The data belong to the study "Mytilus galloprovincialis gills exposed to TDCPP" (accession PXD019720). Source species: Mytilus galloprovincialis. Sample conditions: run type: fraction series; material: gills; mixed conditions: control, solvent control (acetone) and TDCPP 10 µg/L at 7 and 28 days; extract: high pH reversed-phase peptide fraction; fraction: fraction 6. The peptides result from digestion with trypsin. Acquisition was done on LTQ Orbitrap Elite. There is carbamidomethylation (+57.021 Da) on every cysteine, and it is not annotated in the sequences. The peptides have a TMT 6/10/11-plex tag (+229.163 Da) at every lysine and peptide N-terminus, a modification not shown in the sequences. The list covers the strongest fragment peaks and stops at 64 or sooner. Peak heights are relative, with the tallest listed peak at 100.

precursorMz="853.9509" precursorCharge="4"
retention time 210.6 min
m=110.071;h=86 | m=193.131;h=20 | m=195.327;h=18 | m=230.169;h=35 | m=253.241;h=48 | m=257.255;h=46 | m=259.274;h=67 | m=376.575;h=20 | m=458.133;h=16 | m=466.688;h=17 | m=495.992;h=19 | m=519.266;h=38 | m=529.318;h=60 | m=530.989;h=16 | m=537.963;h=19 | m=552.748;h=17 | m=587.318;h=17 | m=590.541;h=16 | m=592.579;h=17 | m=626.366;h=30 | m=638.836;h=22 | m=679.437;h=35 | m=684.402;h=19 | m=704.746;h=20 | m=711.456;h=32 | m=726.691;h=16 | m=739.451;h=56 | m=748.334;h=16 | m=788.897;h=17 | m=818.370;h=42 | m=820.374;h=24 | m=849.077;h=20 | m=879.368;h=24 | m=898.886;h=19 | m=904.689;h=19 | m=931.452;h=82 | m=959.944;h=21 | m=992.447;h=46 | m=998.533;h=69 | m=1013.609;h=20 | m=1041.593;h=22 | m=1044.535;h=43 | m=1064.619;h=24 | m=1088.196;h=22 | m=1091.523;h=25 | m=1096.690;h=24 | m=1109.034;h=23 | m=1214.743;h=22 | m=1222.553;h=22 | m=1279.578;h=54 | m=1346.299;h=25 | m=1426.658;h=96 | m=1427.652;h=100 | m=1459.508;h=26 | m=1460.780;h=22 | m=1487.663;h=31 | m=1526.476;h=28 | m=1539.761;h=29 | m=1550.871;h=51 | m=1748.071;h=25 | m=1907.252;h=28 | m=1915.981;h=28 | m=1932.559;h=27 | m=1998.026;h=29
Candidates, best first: {"LGEPIPIDKAEDHIFGMVLMNDWSAR": "99%"}
Mods: only the fixed ones
Elemental formula: C148[13C]8H244N36[15N]2O43S2
Calculated mass: 3411.7725 Da
Mass error: +0.6 ppm
Matched intensity: 37%
Backbone bonds with an ion: 14 of 25
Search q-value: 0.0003
Source protein: Fumarylacetoacetase (MGAL_10B012253, A0A8B6HBA9)
Location: 213-238
Taxon: Mytilus galloprovincialis
Precursor neutral mass: 3411.774 Da
Order taken from the database: L1-E3, P6-D8, A10-H13, N21-D22, W23-R26
Ions assigned:
m=110.071;h=86 immonium H | m=193.131;h=20 unknown | m=195.327;h=18 unknown | m=230.169;h=35 whole tag | m=253.241;h=48 unknown | m=257.255;h=46 unknown | m=259.274;h=67 unknown | m=376.575;h=20 unknown | m=458.133;h=16 unknown | m=466.688;h=17 unknown | m=495.992;h=19 unknown | m=519.266;h=38 y4 | m=529.318;h=60 b3 | m=530.989;h=16 unknown | m=537.963;h=19 unknown | m=552.748;h=17 unknown | m=587.318;h=17 unknown | m=590.541;h=16 unknown | m=592.579;h=17 unknown | m=626.366;h=30 b4 | m=638.836;h=22 unknown | m=679.437;h=35 unknown | m=684.402;h=19 unknown | m=704.746;h=20 unknown | m=711.456;h=32 b9(2+) | m=726.691;h=16 unknown | m=739.451;h=56 b5 | m=748.334;h=16 y6 | m=788.897;h=17 unknown | m=818.370;h=42 unknown | m=820.374;h=24 unknown | m=849.077;h=20 unknown | m=879.368;h=24 y7 | m=898.886;h=19 unknown | m=904.689;h=19 unknown | m=931.452;h=82 unknown | m=959.944;h=21 unknown | m=992.447;h=46 y8 | m=998.533;h=69 unknown | m=1013.609;h=20 unknown | m=1041.593;h=22 unknown | m=1044.535;h=43 unknown | m=1064.619;h=24 b8 | m=1088.196;h=22 unknown | m=1091.523;h=25 y9 | m=1096.690;h=24 unknown | m=1109.034;h=23 unknown | m=1214.743;h=22 unknown | m=1222.553;h=22 y10 | m=1279.578;h=54 y11 | m=1346.299;h=25 unknown | m=1426.658;h=96 y12 | m=1427.652;h=100 y12+i | m=1459.508;h=26 unknown | m=1460.780;h=22 unknown | m=1487.663;h=31 unknown | m=1526.476;h=28 unknown | m=1539.761;h=29 y13 | m=1550.871;h=51 unknown | m=1748.071;h=25 unknown | m=1907.252;h=28 unknown | m=1915.981;h=28 unknown | m=1932.559;h=27 unknown | m=1998.026;h=29 unknown